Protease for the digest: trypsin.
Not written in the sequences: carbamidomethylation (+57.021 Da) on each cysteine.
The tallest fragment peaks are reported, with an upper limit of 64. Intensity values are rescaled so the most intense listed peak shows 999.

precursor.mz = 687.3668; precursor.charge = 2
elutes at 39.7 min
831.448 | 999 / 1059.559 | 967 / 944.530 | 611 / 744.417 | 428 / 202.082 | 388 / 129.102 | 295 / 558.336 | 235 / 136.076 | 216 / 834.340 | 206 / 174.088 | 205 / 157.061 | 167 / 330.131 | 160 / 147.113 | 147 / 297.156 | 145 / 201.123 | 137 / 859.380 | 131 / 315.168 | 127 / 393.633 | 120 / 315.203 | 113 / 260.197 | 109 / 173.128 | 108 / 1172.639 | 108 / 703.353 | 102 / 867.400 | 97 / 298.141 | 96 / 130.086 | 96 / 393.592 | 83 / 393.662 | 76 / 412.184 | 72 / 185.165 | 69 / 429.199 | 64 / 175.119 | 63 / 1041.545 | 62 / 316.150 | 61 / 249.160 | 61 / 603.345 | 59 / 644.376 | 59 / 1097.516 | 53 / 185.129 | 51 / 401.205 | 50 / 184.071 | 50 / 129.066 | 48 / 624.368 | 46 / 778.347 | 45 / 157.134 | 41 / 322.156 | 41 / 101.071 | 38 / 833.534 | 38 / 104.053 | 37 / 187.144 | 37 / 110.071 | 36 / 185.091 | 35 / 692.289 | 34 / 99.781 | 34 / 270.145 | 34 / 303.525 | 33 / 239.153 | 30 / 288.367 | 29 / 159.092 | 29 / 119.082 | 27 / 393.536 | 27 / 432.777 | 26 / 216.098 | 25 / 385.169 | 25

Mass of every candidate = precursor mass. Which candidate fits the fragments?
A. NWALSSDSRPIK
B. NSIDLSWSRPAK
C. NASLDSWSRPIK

Answer: B
b and y ion matches: 2 for A, 10 for B and 2 for C.

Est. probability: 90%
Assigned peaks: y7 at 831.448, y9 at 1059.559, y8 at 944.530, y6 at 744.417, b2 at 202.082, y1-18 at 129.102, y5 at 558.336, a2 at 174.088, y1 at 147.113, b3-18 at 297.156, y2-17 at 201.123, b3 at 315.168, y3 at 315.203, y10 at 1172.639, b3-17 at 298.141, y1-17 at 130.086, b4-18 at 412.184, y9-18 at 1041.545, int. SID at 316.150, b2-18 at 184.071, Imm-W at 159.092